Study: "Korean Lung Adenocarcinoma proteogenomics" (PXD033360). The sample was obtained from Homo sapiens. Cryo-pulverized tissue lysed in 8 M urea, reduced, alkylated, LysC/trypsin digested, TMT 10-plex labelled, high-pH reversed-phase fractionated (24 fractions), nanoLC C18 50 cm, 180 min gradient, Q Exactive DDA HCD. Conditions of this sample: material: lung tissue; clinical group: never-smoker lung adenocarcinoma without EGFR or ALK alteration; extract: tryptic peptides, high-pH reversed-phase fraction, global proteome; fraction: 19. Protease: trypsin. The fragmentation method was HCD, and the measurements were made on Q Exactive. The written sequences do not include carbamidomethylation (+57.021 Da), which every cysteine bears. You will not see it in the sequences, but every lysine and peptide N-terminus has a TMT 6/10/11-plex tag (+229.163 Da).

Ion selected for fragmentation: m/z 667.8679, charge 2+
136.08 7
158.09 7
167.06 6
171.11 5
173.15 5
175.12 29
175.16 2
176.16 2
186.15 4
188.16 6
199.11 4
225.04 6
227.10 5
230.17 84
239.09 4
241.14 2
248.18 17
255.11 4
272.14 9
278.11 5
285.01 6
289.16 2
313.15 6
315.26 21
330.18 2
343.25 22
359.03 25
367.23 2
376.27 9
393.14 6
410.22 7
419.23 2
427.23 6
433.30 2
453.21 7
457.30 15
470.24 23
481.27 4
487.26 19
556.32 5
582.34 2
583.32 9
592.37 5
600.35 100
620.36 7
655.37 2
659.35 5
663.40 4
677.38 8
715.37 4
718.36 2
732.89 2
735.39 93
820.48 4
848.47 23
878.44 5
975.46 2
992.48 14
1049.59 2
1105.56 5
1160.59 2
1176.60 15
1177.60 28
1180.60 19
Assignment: INYDLPTNR
P(correct): 0.99
Other possibilities: nothing close
Molecular formula: C56[13C]4H96N15[15N]O18
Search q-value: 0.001
Specificity: one end was not made by the enzyme
Residues whose order the peaks leave open: P6-T7
Fragment ions: 136.08 imm Y; 158.09 y1-NH3; 171.11 int(PT-CO); 175.12 y1; 199.11 int(PT); 230.17 cleaved tag; 272.14 y2-NH3; 278.11 int(NY); 289.16 y2; 313.15 int(PTN); 315.26 a1; 343.25 b1; 393.14 int(NYD); 457.30 b2; 470.24 y4-NH3; 487.26 y4; 582.34 y5-H2O; 583.32 y5-NH3; 592.37 a3; 600.35 y5; 620.36 b3; 659.35 p-NH3 2+; 715.37 y6; 718.36 b4-NH3; 735.39 b4; 820.48 a5; 848.47 b5; 878.44 y7; 975.46 y8-NH3; 992.48 y8